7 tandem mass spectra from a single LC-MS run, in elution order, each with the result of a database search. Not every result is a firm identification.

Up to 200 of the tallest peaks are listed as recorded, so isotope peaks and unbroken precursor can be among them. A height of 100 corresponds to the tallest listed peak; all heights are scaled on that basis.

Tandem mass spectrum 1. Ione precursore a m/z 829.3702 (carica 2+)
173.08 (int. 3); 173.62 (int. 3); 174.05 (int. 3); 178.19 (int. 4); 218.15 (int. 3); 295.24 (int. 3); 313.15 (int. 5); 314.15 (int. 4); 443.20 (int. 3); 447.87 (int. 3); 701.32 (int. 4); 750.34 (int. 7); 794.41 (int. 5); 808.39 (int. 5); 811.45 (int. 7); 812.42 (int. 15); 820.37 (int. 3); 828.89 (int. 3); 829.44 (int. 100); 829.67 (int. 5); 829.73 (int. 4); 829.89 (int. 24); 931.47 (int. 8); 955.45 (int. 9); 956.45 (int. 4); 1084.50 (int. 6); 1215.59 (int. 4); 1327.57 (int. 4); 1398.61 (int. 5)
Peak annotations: 218.15 y2 | 808.39 y7 | 955.45 y8 | 1084.50 y9 | 1327.57 y11 | 1398.61 y12 | 750.34 y13++ | 313.15 b4-H2O | 820.37 prec-H2O++ | 956.45 y8 13C
Peptide: SATADQEFSKEDMAK [99%]
Matched intensity: 20%; Protein match: 4'-phosphopantetheine phosphatase (PANK4, Q9NVE7); Taxon: Homo sapiens; Neutral mass: 1656.726 Da

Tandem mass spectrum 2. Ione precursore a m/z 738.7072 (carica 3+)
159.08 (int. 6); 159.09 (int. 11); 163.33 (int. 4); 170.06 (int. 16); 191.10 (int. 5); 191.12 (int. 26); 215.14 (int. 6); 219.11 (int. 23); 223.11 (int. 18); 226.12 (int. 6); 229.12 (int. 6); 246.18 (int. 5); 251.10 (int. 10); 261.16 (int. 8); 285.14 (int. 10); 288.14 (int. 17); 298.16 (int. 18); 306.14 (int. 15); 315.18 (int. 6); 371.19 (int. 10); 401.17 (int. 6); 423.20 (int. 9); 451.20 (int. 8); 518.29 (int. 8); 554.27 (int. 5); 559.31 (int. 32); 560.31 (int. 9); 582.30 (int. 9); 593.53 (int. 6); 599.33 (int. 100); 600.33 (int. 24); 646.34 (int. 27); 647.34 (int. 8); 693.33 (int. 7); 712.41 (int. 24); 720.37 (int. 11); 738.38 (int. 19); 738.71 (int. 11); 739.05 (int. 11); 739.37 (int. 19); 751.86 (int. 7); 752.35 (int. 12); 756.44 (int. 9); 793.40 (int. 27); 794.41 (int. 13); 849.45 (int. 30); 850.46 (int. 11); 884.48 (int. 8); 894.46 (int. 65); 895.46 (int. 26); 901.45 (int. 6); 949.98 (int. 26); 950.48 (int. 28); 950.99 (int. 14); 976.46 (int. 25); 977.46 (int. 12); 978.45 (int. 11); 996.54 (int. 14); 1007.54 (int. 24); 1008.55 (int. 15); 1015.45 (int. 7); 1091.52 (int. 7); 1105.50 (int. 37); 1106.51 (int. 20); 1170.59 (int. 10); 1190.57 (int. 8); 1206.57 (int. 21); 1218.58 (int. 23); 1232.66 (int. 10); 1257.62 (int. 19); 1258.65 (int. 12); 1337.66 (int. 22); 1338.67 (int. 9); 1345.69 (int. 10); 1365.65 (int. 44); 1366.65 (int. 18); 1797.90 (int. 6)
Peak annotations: 599.33 y5 | 712.41 y6 | 996.54 y8 | 976.46 b8 | 1105.50 b9 | 1218.58 b10 | 1365.65 b11 | 751.86 b12++ | 582.30 y5-NH3 | 1337.66 a11 | 738.71 prec+++ | 600.33 y5 13C | 739.05 prec+++ 13C | 977.46 b8 13C | 1106.51 b9 13C | 1338.67 a11 13C | 1366.65 b11 13C
Peptide: ALREPYMDEIFHLPQAQR [90%]
Matched intensity: 33%; Neutral mass: 2213.100 Da

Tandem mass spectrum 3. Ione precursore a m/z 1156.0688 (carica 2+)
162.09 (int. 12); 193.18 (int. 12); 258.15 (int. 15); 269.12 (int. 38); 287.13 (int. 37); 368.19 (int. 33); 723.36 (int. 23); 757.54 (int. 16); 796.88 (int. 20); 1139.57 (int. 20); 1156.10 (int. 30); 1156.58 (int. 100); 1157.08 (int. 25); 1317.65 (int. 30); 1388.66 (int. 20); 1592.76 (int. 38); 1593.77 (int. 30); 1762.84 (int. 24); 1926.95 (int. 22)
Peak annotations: 723.36 y6 | 1317.65 y11 | 1388.66 y12 | 1592.76 y14 | 796.88 y14++ | 1762.84 y16 | 287.13 b3 | 258.15 y2-H2O | 269.12 b3-H2O | 368.19 b4-H2O | 1593.77 y14 13C
Peptide: ANTVYGLGFASEQHLTQFAEK [90%]
Matched intensity: 57%; Protein match: Homer protein homolog 3 (HOMER3, Q9NSC5); Taxon: Homo sapiens; Neutral mass: 2310.123 Da

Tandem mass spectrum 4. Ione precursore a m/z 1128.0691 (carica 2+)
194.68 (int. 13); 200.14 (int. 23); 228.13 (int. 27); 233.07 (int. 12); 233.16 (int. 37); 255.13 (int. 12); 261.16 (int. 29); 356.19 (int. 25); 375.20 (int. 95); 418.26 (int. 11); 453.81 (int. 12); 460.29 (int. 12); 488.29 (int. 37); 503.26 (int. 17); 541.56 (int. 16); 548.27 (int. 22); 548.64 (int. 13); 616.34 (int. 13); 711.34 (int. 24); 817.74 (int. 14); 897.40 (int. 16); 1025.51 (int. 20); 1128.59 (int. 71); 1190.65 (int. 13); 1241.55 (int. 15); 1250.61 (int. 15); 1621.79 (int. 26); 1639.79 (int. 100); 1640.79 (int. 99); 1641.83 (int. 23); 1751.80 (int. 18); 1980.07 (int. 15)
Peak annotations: 548.27 y5 | 711.34 y6 | 897.40 y7 | 1025.51 y8 | 1639.79 y14 | 261.16 b2 | 375.20 b3 | 488.29 b4 | 616.34 b5 | 1621.79 y14-H2O | 233.16 a2 | 460.29 a4 | 356.19 internal NLQ | 1640.79 y14 13C
Peptide: FINLQPSTLTDKWYGESQK [90%]
Matched intensity: 62%; Protein match: Outer mitochondrial transmembrane helix translocase (ATAD1, Q8NBU5); Taxon: Homo sapiens; Neutral mass: 2254.124 Da

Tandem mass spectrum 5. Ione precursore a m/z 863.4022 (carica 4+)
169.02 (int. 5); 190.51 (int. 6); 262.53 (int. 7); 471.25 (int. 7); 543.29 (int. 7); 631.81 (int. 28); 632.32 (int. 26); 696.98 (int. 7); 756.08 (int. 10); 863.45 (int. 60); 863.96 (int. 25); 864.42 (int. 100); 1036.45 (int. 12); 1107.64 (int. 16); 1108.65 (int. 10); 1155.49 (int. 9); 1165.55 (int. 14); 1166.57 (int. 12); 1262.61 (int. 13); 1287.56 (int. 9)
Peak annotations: 1165.55 y9 | 1262.61 y10 | 631.81 y10++ | 1155.49 b11 | 1036.45 b19-H2O++ | 632.32 y10++ 13C
Peptide: SSEHINEGETAMLVC[+57.0215]KSESVPPVTDWAWYK [60%]; else something unlisted [40%]
Neutral mass: 3449.580 Da

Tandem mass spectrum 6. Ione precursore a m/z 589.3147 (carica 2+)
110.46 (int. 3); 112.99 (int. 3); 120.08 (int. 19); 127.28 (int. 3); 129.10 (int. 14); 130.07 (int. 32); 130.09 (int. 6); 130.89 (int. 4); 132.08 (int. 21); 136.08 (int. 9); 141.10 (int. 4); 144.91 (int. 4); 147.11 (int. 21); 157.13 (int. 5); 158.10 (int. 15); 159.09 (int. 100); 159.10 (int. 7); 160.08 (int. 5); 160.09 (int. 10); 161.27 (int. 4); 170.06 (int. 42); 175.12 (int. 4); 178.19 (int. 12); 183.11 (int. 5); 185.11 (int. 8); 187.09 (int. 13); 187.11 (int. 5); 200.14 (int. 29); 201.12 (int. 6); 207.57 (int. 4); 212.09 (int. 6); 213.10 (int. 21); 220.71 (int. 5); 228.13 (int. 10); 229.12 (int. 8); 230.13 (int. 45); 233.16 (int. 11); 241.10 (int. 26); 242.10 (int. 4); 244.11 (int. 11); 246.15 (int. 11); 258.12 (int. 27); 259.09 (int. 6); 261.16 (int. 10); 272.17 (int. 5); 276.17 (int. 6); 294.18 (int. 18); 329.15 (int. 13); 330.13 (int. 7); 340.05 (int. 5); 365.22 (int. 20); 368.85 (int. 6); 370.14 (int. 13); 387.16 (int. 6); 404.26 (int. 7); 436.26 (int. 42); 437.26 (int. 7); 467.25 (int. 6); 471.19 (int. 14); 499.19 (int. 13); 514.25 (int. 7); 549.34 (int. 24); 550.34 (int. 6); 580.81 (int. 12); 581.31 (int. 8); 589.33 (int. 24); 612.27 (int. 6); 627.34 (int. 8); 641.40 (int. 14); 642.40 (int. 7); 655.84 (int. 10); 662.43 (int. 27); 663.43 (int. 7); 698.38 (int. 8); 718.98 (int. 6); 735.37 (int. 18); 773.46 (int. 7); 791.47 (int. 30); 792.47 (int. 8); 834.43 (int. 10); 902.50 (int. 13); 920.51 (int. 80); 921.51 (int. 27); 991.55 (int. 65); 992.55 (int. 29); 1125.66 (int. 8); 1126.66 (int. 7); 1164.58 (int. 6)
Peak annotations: 147.11 y1 | 294.18 y2 | 365.22 y3 | 436.26 y4 | 549.34 y5 | 662.43 y6 | 791.47 y7 | 920.51 y8 | 991.55 y9 | 258.12 b2 | 387.16 b3 | 129.10 y1-H2O | 130.09 y1-NH3 | 276.17 y2-H2O | 773.46 y7-H2O | 902.50 y8-H2O | 230.13 a2 | 580.81 prec-NH3++ | 259.09 internal EE | 330.13 internal AEE | 120.08 F immonium | 159.09 W immonium | 160.09 W immonium 13C | 437.26 y4 13C | 581.31 prec-NH3++ 13C | 663.43 y6 13C | 792.47 y7 13C | 921.51 y8 13C | 992.55 y9 13C
Peptide: WAEELIAAFK [99%]
Matched intensity: 54%; Protein match: Citramalyl-CoA lyase, mitochondrial (CLYBL, Q8N0X4); Taxon: Homo sapiens; Neutral mass: 1176.615 Da

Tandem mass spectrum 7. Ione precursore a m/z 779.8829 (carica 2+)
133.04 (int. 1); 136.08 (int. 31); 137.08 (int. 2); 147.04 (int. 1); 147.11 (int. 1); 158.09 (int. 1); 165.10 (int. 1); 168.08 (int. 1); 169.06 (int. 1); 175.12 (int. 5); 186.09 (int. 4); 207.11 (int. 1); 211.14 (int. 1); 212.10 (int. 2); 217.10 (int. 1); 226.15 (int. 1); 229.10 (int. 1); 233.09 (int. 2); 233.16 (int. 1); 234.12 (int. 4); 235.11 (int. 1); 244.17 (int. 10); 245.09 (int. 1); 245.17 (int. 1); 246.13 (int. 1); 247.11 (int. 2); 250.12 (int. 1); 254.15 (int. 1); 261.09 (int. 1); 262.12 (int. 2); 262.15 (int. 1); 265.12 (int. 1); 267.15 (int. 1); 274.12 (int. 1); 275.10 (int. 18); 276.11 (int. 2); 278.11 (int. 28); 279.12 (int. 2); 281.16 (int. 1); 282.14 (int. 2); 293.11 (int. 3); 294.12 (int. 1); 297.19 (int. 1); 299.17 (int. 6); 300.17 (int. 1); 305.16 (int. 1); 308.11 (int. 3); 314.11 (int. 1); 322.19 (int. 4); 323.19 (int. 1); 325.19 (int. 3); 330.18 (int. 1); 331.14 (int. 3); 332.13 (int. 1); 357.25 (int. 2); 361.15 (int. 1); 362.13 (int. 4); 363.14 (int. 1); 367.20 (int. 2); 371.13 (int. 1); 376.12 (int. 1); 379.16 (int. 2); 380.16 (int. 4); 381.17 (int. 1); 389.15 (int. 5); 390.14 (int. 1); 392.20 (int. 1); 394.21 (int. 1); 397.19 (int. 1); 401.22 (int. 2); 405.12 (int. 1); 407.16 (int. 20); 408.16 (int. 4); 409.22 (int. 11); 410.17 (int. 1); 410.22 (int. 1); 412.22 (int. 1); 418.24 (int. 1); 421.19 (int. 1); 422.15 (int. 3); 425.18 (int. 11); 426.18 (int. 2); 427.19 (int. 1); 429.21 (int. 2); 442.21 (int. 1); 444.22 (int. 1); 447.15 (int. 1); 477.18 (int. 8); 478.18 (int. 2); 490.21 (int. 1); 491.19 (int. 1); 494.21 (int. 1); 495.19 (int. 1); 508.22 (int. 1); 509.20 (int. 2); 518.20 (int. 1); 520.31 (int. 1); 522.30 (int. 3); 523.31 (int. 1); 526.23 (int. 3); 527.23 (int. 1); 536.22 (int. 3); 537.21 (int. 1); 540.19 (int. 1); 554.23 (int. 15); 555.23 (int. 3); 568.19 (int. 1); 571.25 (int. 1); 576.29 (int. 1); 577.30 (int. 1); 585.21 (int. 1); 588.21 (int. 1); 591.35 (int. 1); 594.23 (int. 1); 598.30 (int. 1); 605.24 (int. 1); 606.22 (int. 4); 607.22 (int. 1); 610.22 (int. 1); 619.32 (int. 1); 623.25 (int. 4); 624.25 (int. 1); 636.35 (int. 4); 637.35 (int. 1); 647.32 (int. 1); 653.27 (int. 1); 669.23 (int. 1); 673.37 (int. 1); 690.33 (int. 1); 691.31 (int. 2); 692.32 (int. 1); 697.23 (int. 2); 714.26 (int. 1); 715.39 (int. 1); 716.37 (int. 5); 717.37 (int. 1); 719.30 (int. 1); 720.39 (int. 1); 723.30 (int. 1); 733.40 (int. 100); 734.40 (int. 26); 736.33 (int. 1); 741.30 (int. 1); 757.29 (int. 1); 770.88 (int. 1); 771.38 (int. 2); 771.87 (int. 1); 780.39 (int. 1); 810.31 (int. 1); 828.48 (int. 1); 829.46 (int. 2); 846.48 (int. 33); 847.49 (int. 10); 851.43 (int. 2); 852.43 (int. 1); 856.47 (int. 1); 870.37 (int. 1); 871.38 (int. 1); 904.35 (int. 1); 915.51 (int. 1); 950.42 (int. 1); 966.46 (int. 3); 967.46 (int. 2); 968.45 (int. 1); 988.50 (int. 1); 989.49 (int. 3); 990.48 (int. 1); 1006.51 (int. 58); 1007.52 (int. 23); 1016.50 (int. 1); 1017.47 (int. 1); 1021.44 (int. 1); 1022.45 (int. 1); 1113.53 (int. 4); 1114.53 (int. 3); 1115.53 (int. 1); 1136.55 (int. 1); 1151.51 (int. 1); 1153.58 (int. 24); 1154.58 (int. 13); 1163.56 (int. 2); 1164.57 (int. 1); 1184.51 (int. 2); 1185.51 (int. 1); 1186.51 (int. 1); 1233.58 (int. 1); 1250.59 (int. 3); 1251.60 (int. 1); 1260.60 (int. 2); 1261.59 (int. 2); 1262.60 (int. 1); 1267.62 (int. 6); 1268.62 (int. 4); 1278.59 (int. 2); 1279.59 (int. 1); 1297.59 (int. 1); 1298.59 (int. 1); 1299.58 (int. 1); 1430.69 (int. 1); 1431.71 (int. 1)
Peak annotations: 147.11 y1 | 244.17 y2 | 357.25 y3 | 520.31 y4 | 591.35 y5 | 720.39 y6 | 851.43 y7 | 966.46 y8 | 1113.53 y9 | 1260.60 y10 | 1430.69 y12 | 186.09 b2 | 299.17 b3 | 226.15 y2-H2O | 168.08 b2-H2O | 169.06 b2-NH3 | 281.16 b3-H2O | 282.14 b3-NH3 | 429.21 b4-NH3 | 690.33 b6-H2O | 691.31 b6-NH3 | 1021.44 b9-H2O | 1184.51 b10-H2O | 1297.59 b11-H2O | 158.09 a2 | 770.88 prec-H2O++ | 771.38 prec-NH3++ | 136.08 Y immonium | 137.08 Y immonium 13C | 245.17 y2 13C | 300.17 b3 13C | 692.32 b6-NH3 13C | 852.43 y7 13C | 967.46 y8 13C | 1022.45 b9-H2O 13C | 1114.53 y9 13C | 1115.53 y9 13C2 | 1185.51 b10-H2O 13C | 1186.51 b10-H2O 13C2 | 1261.59 y10 13C | 1262.60 y10 13C2 | 1298.59 b11-H2O 13C | 1431.71 y12 13C
Peptide: QGLFFDMEAYLPK [99%]
Matched intensity: 15%; Protein match: Transmembrane protein 120A (TMEM120A, Q9BXJ8); Taxon: Homo sapiens; Neutral mass: 1557.751 Da

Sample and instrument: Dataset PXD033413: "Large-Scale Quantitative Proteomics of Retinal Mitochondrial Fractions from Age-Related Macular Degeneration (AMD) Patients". Taxonomy: Homo sapiens. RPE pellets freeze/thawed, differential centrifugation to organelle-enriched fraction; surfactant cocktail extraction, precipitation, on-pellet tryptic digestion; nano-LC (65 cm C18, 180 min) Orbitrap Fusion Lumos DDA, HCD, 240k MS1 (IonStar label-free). Sample details: material: retinal pigment epithelium, organelle-enriched fraction; clinical group: no AMD (Minnesota Grading System stage 1). Proteolysis was carried out with trypsin. Acquisition was done on Orbitrap Fusion Lumos.